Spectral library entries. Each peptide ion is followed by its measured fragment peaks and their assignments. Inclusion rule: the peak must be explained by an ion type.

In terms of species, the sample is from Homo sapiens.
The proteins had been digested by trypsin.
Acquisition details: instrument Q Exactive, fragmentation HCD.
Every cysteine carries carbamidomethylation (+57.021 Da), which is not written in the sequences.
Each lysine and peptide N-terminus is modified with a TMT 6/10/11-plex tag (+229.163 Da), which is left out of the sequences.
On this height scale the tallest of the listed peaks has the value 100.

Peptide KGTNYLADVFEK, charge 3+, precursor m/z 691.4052
230.17, 100 "intact tag" | 661.38, 83 "b(8)²⁺" | 376.28, 78 "y(1)" | 511.81, 64 "b(5)²⁺" | 430.27, 49 "b(4)²⁺" |
652.39, 38 "y(3)" | 505.32, 32 "y(2)" | 751.45, 29 "y(4)" | 568.35, 28 "b(6)²⁺" | 937.52, 22 "y(6)" |
866.48, 20 "y(5)" | 136.08, 19 "immonium Y" | 120.08, 17 "immonium F" | 603.87, 15 "b(7)²⁺" | 373.25, 10 "b(3)²⁺" |
1022.60, 7 "b(5)" | 1321.76, 6 "b(8)"
Chance of being right: 0.99

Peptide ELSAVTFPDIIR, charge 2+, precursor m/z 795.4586
230.17, 100 "intact tag" | 401.29, 51 "y(3)" | 359.21, 41 "b(1)" | 175.12, 41 "y(1)" | 630.37, 31 "b(4)" |
120.08, 25 "immonium F" | 729.44, 24 "b(5)" | 331.22, 24 "a(1)" | 830.48, 23 "b(6)" | 213.09, 21 "int. PD" |
1231.70, 18 "y(11)" | 559.33, 18 "b(3)" | 1118.62, 16 "y(10)" | 812.47, 16 "b(6)-H2O" | 326.17, 14 "int. PDI" |
1189.64, 12 "b(9)" | 472.29, 11 "b(2)" | 960.55, 10 "y(8)" | 271.18, 9 "y(2)-NH3" | 861.48, 8 "y(7)" |
288.20, 8 "y(2)" | 613.37, 8 "y(5)" | 959.54, 8 "b(7)-H2O" | 596.34, 8 "y(5)-NH3" | 977.55, 8 "b(7)"
Chance of being right: 0.99

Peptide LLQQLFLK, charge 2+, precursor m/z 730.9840
230.17, 100 "intact tag" | 343.25, 63 "b(1)" | 376.28, 51 "y(1)" | 712.46, 34 "b(4)" | 584.40, 33 "b(3)" |
749.52, 30 "y(4)" | 456.34, 30 "b(2)" | 315.26, 29 "a(1)" | 825.54, 28 "b(5)" | 972.61, 27 "b(6)" |
636.43, 26 "y(3)" | 489.36, 24 "y(2)" | 1118.71, 24 "y(7)" | 877.57, 14 "y(5)" | 1005.63, 7 "y(6)" |
722.47, 7 "precursor-NH3²⁺" | 242.15, 7 "int. LQ" | 1085.70, 6 "b(7)" | 860.54, 6 "y(5)-NH3" | 370.21, 5 "int. LQQ"
Chance of being right: 0.99